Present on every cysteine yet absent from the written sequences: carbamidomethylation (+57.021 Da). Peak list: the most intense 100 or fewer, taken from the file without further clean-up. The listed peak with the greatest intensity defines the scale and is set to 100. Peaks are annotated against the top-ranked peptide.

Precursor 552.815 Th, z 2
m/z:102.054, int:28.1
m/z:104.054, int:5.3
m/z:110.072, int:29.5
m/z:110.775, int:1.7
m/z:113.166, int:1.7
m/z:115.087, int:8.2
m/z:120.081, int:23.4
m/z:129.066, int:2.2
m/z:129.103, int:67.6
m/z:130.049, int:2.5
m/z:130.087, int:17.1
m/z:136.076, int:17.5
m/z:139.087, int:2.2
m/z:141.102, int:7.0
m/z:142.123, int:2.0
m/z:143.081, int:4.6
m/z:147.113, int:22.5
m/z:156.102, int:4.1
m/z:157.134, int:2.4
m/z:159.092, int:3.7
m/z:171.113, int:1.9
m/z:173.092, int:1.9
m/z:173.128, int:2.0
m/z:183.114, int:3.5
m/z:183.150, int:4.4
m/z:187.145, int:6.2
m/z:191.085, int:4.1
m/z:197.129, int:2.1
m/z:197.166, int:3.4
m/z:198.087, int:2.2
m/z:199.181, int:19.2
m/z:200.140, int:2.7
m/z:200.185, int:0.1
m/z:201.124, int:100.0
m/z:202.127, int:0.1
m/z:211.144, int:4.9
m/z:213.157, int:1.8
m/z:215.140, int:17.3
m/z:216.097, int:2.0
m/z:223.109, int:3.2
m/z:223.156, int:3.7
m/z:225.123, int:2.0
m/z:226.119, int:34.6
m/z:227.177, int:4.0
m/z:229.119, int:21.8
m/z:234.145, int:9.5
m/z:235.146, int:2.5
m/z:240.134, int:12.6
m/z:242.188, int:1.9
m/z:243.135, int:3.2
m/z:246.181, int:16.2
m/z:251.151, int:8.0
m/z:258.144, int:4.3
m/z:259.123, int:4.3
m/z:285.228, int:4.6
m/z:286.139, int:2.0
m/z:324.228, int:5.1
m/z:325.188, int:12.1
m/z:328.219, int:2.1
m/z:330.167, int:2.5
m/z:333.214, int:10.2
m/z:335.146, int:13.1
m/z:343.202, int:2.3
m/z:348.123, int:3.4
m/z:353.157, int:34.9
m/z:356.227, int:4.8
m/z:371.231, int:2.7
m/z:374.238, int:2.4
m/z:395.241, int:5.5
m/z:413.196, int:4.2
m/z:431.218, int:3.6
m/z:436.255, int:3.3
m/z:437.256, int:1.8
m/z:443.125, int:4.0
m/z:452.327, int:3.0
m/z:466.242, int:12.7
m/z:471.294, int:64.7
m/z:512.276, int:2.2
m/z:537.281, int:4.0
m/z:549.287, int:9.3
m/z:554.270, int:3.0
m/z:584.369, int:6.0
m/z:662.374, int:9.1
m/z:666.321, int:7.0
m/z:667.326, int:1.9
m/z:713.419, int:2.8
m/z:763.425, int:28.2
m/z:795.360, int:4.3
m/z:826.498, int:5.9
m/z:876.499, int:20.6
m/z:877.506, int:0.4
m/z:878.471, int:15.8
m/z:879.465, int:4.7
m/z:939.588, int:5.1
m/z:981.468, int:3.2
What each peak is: 147.11 y1 +K, 234.15 y2 +S, 333.21 y3 +V, 549.29 y5 +TD, 662.37 y6 +L, 763.43 y7 +T, 876.50 y8 +L, 229.12 b2 +DI, 129.10 y1-H2O, 130.09 y1-NH3, 431.22 y4-NH3, 201.12 a2, 330.17 int(LTD), 202.13 a2 M+1, 235.15 y2 M+1, 877.51 y8 M+1
First choice: DILTLTDVSK, 99%
Mods: none
Share of listed intensity explained: 36%
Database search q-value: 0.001
Order not shown by the fragments: D1-I2, T6-D7

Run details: Sample conditions: material: cell pellet. Protease used: trypsin. Data were collected on Q Exactive.